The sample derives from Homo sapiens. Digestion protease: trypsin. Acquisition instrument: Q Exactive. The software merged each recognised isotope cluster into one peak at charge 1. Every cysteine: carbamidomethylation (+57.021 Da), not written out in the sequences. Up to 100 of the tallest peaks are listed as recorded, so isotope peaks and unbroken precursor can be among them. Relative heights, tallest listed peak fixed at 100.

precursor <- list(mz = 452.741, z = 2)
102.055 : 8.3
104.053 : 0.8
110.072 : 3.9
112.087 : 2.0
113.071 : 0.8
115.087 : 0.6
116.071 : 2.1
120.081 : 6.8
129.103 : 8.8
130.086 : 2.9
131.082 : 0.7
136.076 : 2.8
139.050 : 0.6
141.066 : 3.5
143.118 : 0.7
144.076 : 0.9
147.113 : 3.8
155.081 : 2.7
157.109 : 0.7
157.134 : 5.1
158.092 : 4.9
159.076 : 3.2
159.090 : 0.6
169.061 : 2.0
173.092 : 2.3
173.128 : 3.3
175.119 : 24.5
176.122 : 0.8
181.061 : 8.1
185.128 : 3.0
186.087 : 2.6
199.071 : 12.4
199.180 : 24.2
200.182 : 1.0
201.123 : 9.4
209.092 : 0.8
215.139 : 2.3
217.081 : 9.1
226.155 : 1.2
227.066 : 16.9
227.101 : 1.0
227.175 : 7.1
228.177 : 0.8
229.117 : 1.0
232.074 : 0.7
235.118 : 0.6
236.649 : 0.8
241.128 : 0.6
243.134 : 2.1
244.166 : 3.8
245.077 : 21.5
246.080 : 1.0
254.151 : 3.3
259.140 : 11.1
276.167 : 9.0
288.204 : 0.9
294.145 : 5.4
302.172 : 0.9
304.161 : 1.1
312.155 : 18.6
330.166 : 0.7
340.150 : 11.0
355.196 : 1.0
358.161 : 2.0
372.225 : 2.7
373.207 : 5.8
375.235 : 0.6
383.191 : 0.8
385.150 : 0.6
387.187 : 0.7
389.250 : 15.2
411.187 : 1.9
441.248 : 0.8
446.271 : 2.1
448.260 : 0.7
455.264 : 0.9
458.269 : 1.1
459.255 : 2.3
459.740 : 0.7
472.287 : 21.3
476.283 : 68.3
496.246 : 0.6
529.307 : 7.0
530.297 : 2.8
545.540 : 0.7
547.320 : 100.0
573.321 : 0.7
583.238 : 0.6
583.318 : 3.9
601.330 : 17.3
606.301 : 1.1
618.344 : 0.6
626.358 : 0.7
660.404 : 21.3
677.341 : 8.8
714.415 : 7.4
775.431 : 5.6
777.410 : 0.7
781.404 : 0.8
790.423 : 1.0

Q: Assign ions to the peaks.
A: 102.055 [a1]; 112.087 [imm R-NH3]; 131.082 [internal AS-CO]; 141.066 [internal AS-H2O]; 157.109 [y1-H2O]; 157.134 [internal IA-CO]; 158.092 [y1-NH3]; 159.076 [internal AS]; 173.128 [internal SL-CO]; 175.119 [y1]; 176.122 [y1 isotope]; 185.128 [internal IA]; 201.123 [internal SL]; 215.139 [internal LT]; 217.081 [a2]; 227.066 [b2-H2O]; 229.117 [internal DI]; 245.077 [b2]; 246.080 [b2 isotope]; 259.140 [y2-NH3]; 276.167 [y2]; 302.172 [internal SLT]; 330.166 [a3]; 340.150 [b3-H2O]; 358.161 [b3]; 372.225 [y3-NH3]; 373.207 [internal ASLT]; 387.187 [internal DIAS]; 389.250 [y3]; 411.187 [b4-H2O]; 458.269 [y4-H2O]; 459.255 [y4-NH3]; 476.283 [y4]; 529.307 [y5-H2O]; 530.297 [y5-NH3]; 547.320 [y5]; 660.404 [y6]; 775.431 [y7]

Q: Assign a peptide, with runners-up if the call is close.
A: EDIASLTR - 99%

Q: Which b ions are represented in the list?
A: b2 and b3.

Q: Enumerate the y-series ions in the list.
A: y1, y2, y3, y4, y5, y6 and y7.

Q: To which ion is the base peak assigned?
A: The ion at m/z 547.320 is y5, corresponding to the last 5 residues (ASLTR), charge 1+.